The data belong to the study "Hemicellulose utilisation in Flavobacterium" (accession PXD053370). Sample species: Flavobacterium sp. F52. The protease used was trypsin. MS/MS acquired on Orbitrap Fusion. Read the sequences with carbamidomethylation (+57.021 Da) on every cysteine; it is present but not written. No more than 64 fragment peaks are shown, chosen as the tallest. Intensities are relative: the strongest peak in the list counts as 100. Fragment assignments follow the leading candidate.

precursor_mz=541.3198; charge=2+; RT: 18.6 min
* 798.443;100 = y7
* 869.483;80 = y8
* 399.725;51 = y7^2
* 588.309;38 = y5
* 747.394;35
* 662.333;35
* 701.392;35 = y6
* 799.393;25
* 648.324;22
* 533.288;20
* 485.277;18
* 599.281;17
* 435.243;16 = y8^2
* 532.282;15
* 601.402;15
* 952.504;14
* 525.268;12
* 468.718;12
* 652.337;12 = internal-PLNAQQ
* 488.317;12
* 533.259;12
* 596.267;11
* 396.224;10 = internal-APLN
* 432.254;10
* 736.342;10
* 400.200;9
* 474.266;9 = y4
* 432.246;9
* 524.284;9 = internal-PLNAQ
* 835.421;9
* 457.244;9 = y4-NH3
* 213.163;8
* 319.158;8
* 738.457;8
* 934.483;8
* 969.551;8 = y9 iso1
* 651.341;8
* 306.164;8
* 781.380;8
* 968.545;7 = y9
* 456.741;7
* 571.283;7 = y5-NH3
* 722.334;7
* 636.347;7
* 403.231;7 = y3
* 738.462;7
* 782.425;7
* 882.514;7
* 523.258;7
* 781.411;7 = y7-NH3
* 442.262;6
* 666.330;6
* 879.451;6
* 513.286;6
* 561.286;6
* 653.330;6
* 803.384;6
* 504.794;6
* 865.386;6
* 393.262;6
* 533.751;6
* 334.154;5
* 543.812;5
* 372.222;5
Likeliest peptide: IVAPLNAQQK
ID confidence: secure, 99%
Runners-up: none
Modifications: none
Molecular formula: C48H84N14O14
Error: -3.8 ppm
Explained intensity: 44%
Backbone bonds with an ion: 7 of 9
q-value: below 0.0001
Measured neutral mass: 1080.625 Da
Looks chimeric with: GILHTEIDGK/2 at m/z 541.79, with 319.16 is y3; 432.25 is y4; 561.29 is y5; 651.34 is b6; 662.33 is y6; 799.39 is y7; 879.45 is b8